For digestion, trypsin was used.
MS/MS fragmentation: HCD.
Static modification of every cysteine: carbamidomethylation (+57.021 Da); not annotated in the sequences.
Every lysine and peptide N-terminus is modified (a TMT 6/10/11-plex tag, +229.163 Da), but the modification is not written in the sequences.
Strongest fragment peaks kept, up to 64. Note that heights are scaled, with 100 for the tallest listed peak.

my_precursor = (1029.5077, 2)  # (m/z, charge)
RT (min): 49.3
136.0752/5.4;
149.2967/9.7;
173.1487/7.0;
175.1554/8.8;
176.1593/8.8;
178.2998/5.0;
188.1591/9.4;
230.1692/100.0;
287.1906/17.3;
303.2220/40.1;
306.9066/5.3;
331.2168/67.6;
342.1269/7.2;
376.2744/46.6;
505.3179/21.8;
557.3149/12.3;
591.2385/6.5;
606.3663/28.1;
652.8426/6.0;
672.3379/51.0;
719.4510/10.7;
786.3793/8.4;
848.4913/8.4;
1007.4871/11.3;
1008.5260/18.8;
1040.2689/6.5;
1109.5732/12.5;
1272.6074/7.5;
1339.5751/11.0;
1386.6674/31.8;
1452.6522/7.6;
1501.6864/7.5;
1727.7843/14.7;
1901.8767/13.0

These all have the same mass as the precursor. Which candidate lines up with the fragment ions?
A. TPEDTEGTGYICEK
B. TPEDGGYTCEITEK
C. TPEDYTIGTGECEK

Final answer: B, TPEDGGYTCEITEK.

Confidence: 0.99
What each peak is:
  230.1692 cleaved tag
  331.2168 b1
  672.3379 b4
  376.2744 y1
  303.2220 a1
  1386.6674 y10
  606.3663 y3
  505.3179 y2
  1008.5260 y6
  1727.7843 y13
  1109.5732 y7
  557.3149 b3
  1339.5751 b10
  719.4510 y4
  848.4913 y5
  786.3793 b6
  1452.6522 b11
  1501.6864 y11
  342.1269 int(PED)
  136.0752 imm(Y)